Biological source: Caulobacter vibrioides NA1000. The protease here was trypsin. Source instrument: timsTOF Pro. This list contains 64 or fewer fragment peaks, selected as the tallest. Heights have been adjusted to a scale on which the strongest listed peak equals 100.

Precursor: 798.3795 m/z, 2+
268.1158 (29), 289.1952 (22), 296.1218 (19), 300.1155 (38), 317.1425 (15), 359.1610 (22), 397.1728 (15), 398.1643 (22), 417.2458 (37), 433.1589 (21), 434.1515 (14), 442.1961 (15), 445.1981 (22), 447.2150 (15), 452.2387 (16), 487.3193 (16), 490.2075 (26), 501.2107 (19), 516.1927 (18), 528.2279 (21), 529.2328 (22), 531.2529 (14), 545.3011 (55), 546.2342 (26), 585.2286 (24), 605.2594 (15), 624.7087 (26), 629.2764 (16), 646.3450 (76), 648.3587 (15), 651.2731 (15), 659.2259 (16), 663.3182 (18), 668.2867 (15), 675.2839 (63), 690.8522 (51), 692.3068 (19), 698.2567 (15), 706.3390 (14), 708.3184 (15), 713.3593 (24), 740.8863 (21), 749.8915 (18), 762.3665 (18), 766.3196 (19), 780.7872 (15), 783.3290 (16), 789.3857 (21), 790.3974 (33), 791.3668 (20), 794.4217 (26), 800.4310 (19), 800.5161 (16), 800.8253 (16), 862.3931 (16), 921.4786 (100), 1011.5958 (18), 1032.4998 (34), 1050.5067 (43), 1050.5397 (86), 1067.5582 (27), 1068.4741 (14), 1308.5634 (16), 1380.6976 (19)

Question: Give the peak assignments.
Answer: 921.4786 = y(7), 646.3450 = y(5), 675.2839 = b(6), 545.3011 = y(4), 1050.5067 = y(8), 300.1155 = b(3)-H2O, 417.2458 = y(3), 1032.4998 = y(8)-H2O, 546.2342 = b(5), 433.1589 = b(4), 528.2279 = b(5)-H2O, 789.3857 = prec-H2O²⁺, 452.2387 = y(7)-H2O²⁺, 1308.5634 = b(11)

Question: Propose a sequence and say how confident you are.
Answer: DTTDLEQFTQELR
Chance of being right: 99%

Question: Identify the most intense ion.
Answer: Assignment for m/z 921.4786: y(7), i.e. the last 7 residues (QFTQELR), charge 1+.

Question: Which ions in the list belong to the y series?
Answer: y3, y4, y5, y7 and y8.

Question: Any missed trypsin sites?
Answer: Count: 0.

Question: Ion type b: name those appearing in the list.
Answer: b4, b5, b6 and b11.